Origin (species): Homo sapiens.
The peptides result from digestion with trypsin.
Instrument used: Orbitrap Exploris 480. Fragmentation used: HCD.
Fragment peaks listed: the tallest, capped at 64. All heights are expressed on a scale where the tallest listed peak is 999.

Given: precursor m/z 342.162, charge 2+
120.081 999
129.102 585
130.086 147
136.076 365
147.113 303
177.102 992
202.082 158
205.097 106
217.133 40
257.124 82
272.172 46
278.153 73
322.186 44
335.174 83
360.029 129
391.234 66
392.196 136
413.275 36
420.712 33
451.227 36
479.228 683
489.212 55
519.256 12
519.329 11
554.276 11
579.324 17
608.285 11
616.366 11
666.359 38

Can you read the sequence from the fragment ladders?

Neutral precursor mass: 682.309 Da, from m/z 342.162 at charge 2+.

y ions: C-terminus first, starting mass water plus a proton (19.018):
y1 147.113: +128.095 = K
y2 278.153: +131.040 = M
y3 335.174: +57.021 = G
y4 392.196: +57.022 = G
y5 479.228: +87.032 = S
Whole peptide (MH+) minus the last y ion: 204.09 = perhaps F + G (order unknown)

These steps get as far as [204.09]SGGMK, leaving the gaps open.

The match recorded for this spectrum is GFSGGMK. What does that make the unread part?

GF weighs 204.090, for the gap of 204.09.
The peptide's calculated mass is 682.311 Da.

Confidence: 99%
Marked peaks:
y1 147.113
y2 278.153
y3 335.174
y4 392.196
y5 479.228
b2 205.097
y1-H2O 129.102
y1-NH3 130.086
y6-H2O 608.285
a2 177.102
internal-SGG 202.082
F immonium 120.081